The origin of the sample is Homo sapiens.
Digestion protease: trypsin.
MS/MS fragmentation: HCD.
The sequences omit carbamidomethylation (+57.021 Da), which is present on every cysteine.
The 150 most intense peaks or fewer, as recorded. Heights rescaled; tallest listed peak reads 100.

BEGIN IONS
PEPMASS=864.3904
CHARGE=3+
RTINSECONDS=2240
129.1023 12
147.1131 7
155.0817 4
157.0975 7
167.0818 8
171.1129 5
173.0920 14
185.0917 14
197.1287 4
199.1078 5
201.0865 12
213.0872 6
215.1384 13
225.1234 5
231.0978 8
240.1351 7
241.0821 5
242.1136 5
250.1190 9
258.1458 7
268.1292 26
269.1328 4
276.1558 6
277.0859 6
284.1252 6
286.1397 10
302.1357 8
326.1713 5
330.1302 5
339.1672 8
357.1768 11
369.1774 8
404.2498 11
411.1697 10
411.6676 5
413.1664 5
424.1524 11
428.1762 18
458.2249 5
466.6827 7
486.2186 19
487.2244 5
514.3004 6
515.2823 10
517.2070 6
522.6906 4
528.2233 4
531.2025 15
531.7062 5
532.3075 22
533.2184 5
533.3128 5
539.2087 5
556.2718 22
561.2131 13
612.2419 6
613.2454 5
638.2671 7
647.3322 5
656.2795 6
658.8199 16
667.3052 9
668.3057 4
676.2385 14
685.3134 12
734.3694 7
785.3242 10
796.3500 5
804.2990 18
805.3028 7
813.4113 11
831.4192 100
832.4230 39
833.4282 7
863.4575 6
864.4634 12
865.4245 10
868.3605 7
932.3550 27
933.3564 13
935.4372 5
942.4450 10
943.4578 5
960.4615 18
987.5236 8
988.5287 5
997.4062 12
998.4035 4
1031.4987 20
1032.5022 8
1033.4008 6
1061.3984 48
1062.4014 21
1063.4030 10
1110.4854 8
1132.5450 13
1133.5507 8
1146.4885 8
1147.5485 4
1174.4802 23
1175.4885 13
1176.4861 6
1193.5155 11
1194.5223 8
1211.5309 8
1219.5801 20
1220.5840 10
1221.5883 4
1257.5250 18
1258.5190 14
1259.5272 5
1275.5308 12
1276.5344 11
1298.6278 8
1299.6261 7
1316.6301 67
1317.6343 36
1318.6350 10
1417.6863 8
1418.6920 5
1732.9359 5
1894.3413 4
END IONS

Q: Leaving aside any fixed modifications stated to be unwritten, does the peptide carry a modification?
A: Yes. Modification entry: oxidation on M1.

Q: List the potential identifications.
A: M[Oxidation]EFHDQQELTPSTAEPSDQKEK
Conf.: 99%
Alternatives: none

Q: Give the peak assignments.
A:
147.1131 y1
276.1558 y2
404.2498 y3
532.3075 y4
647.3322 y5
734.3694 y6
831.4192 y7
960.4615 y8
1031.4987 y9
1132.5450 y10
1219.5801 y11
1316.6301 y12
658.8199 y12 2+
1417.6863 y13
277.0859 b2
424.1524 b3
561.2131 b4
676.2385 b5
804.2990 b6
932.3550 b7
466.6827 b7 2+
1061.3984 b8
531.2025 b8 2+
1174.4802 b9
1275.5308 b10
638.2671 b10 2+
129.1023 y1-H2O
258.1458 y2-H2O
514.3004 y4-H2O
515.2823 y4-NH3
813.4113 y7-H2O
942.4450 y8-H2O
1298.6278 y12-H2O
213.0872 b2-CH4SO
612.2419 b5-CH4SO
868.3605 b7-CH4SO
997.4062 b8-CH4SO
522.6906 b8-NH3 2+
1110.4854 b9-CH4SO
1211.5309 b10-CH4SO
1257.5250 b10-H2O
533.2184 a4
1033.4008 a8
1146.4885 a9
155.0817 internal TA-H2O
157.0975 internal PS-CO
167.0818 internal PS-H2O
171.1129 internal TP-CO
173.0920 internal TA
185.0917 internal PS
197.1287 internal LT-H2O
199.1078 internal TP
201.0865 internal AE
215.1384 internal LT
268.1292 internal TPS-H2O
284.1252 internal TAE-H2O
286.1397 internal TPS
302.1357 internal TAE
357.1768 internal PSTA
428.1762 internal PSDQ
486.2186 internal PSTAE
528.2233 internal FHDQ
556.2718 internal PSDQK
685.3134 internal PSDQKE
269.1328 internal TPS-H2O iso1
487.2244 internal PSTAE iso1
531.7062 b8 2+ iso1
533.3128 y4 iso1
613.2454 b5-CH4SO iso1
805.3028 b6 iso1
832.4230 y7 iso1
833.4282 y7 iso2
933.3564 b7 iso1
998.4035 b8-CH4SO iso1
1032.5022 y9 iso1
1062.4014 b8 iso1
1063.4030 b8 iso2
1133.5507 y10 iso1
1175.4885 b9 iso1
1176.4861 b9 iso2
1220.5840 y11 iso1
1221.5883 y11 iso2
1258.5190 b10-H2O iso1
1259.5272 b10-H2O iso2
1276.5344 b10 iso1
1299.6261 y12-H2O iso1
1317.6343 y12 iso1
1318.6350 y12 iso2
1418.6920 y13 iso1

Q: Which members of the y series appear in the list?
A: y1, y2, y3, y4, y5, y6, y7, y8, y9, y10, y11, y12 and y13.